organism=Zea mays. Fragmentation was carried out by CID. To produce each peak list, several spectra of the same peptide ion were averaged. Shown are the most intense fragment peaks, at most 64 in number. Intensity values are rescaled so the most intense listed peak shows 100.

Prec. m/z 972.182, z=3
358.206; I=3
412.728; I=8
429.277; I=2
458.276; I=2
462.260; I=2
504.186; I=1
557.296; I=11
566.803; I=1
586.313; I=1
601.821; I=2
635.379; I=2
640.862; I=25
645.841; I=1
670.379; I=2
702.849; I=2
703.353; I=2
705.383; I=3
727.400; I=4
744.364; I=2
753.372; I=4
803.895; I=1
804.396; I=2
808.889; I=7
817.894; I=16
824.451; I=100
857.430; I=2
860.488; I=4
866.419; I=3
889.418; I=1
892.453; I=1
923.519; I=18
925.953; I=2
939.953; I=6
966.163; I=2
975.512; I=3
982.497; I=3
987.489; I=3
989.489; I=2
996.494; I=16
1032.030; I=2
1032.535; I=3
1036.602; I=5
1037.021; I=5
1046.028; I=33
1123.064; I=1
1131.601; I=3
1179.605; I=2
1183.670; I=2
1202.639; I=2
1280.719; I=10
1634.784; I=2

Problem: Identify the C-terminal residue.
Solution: The residue is arginine (R).

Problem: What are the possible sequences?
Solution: ALLLHSPQN(+0.98)GVASDTEPFLVPGLPDAVR (prob. 0.98)

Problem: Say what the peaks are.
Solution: 824.451 (y8), 1046.028 (b20++), 640.862 (y12++), 923.519 (y9), 996.494 (b19++), 817.894 (b16++), 557.296 (y5), 1280.719 (y12), 412.728 (y8++), 808.889 (b16-H2O++), 939.953 (b18++), 1037.021 (b20-H2O++), 1036.602 (y10), 753.372 (b15++), 727.400 (y7), 860.488 (b8), 358.206 (int. PFL), 1131.601 (b11), 866.419 (b17++), 987.489 (b19-H2O++), 705.383 (y13++), 1032.535 (b10), 975.512 (b9), 462.260 (y9++), 1179.605 (b23++), 635.379 (b6), 703.353 (b14++ iso1), 744.364 (b15-H2O++), 1634.784 (b16), 1202.639 (b12), 966.163 (parent-H2O+++), 702.849 (b14++), 670.379 (y6), 1183.670 (y11), 601.821 (b12++), 1123.064 (b22++), 892.453 (y17++)